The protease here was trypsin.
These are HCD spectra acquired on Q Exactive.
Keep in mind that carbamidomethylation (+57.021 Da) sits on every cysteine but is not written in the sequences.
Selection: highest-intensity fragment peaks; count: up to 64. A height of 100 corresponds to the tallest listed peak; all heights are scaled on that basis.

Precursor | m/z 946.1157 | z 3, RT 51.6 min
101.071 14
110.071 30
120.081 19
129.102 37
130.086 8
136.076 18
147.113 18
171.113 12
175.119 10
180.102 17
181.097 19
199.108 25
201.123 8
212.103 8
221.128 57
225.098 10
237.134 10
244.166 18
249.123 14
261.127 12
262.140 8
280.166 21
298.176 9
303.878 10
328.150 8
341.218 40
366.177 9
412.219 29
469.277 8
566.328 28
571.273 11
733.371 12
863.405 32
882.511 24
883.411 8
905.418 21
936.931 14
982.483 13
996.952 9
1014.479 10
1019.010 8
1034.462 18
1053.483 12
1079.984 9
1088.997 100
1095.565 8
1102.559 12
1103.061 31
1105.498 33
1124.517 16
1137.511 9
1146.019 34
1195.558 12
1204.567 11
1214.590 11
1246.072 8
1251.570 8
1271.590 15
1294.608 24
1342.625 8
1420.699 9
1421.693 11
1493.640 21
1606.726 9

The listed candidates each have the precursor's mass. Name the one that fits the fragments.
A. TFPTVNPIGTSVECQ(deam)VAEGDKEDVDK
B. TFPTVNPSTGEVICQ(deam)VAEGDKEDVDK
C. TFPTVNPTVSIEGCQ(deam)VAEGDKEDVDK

Answer: B (TFPTVNPSTGEVICQ(deam)VAEGDKEDVDK). For the b and y ions, the match counts are 14 for A, 16 for B and 14 for C.

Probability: 0.99
Peaks accounted for: {"120.081": "F immonium", "129.102": "y1-H2O", "130.086": "y1-NH3", "147.113": "y1", "171.113": "int VA", "181.097": "int PT-H2O", "199.108": "int PT", "201.123": "int TV", "212.103": "int NP", "221.128": "a2", "249.123": "b2", "262.140": "y2", "280.166": "int PTV-H2O", "298.176": "int PTV", "412.219": "int PTVN", "571.273": "int PSTGEV", "733.371": "y6", "863.405": "y24³⁺", "905.418": "y8", "996.952": "y18²⁺", "1034.462": "y9", "1079.984": "y20-H2O²⁺", "1088.997": "y20²⁺", "1105.498": "y10", "1137.511": "y21-NH3²⁺", "1146.019": "y21²⁺", "1195.558": "y22²⁺", "1204.567": "y11", "1246.072": "y23²⁺", "1294.608": "y24²⁺", "1493.640": "y13", "1606.726": "y14"}